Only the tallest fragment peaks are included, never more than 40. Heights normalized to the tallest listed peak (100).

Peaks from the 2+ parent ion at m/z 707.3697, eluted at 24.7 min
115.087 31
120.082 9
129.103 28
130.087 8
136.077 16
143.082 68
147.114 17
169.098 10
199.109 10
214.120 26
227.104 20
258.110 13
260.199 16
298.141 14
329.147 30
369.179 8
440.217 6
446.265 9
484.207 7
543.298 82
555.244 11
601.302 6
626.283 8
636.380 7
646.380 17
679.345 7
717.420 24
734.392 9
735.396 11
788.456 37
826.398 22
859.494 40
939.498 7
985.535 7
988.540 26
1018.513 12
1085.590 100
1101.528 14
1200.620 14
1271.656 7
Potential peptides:
1. AAADPEAAASLADIK (near certain)
Elemental formula: C60H100N16O23; Monoisotopic mass: 1412.7147 Da; Precursor mass error: +7.2 ppm; Share of listed intensity explained: 82%; From protein: IMP cyclohydrolase (C3Y92_18775, A0A4P6I548); Position in protein: 338-352; Order not fixed by the main ion series: S10-L11, A12-D13
Peak identities:
115.087 31 a2
120.082 9 ?
129.103 28 y1-H2O
130.087 8 y1-NH3
136.077 16 ?
143.082 68 b2
147.114 17 y1
169.098 10 ?
199.109 10 internal PE-CO
214.120 26 b3
227.104 20 internal PE
258.110 13 internal AAD
260.199 16 y2
298.141 14 internal PEA
329.147 30 b4
369.179 8 internal PEAA
440.217 6 internal PEAAA
446.265 9 y4
484.207 7 ?
543.298 82 y11++
555.244 11 b6
601.302 6 ?
626.283 8 b7
636.380 7 ?
646.380 17 y6
679.345 7 ?
717.420 24 y7
734.392 9 ?
735.396 11 ?
788.456 37 y8
826.398 22 ?
859.494 40 y9
939.498 7 ?
985.535 7 ?
988.540 26 y10
1018.513 12 ?
1085.590 100 y11
1101.528 14 ?
1200.620 14 y12
1271.656 7 y13

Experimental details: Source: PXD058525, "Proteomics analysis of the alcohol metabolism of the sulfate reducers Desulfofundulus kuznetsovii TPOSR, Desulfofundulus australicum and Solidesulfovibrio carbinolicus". Experimental condition: material: cells; genotype: wild type; treatment: electron donor: ethanol; dose: 20 mM; medium: sulfate basal medium with cobalt and vitamin B12; time: mid-exponential phase. Proteolytic enzyme: trypsin. Instrument and fragmentation method: Orbitrap Exploris 480, HCD.